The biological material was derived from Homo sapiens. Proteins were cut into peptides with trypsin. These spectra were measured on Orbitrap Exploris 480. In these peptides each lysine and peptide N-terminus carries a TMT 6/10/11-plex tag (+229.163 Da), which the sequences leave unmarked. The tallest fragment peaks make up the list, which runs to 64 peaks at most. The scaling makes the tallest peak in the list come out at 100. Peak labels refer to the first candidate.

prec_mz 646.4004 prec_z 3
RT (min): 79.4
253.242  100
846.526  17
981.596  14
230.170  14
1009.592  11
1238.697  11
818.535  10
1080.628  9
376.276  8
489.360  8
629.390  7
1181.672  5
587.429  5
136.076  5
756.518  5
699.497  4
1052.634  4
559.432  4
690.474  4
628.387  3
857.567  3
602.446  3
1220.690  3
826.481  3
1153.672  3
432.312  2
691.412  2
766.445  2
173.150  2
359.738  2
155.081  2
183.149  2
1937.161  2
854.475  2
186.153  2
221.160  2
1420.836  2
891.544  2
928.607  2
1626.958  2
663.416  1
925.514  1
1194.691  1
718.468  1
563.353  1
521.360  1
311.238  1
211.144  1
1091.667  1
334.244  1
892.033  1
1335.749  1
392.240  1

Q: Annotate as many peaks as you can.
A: 136.076 [imm Y] | 230.170 [cleaved tag] | 359.738 [b2^2+] | 376.276 [y1] | 489.360 [y2] | 559.432 [a1] | 587.429 [b1] | 602.446 [y3] | 690.474 [a2] | 699.497 [y4] | 718.468 [b2] | 756.518 [y5] | 818.535 [a3] | 846.526 [b3] | 857.567 [y6] | 928.607 [y7] | 981.596 [a4] | 1009.592 [b4] | 1052.634 [a5] | 1080.628 [b5] | 1091.667 [y8] | 1181.672 [b6] | 1220.690 [b7-H2O] | 1238.697 [b7] | 1335.749 [b8]

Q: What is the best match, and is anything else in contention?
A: KMQYATGPLLK, probability 0.99

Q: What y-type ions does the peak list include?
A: y1, y2, y3, y4, y5, y6, y7 and y8.

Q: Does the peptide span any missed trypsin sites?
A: Missed cleavages: 1; C-terminal to K1.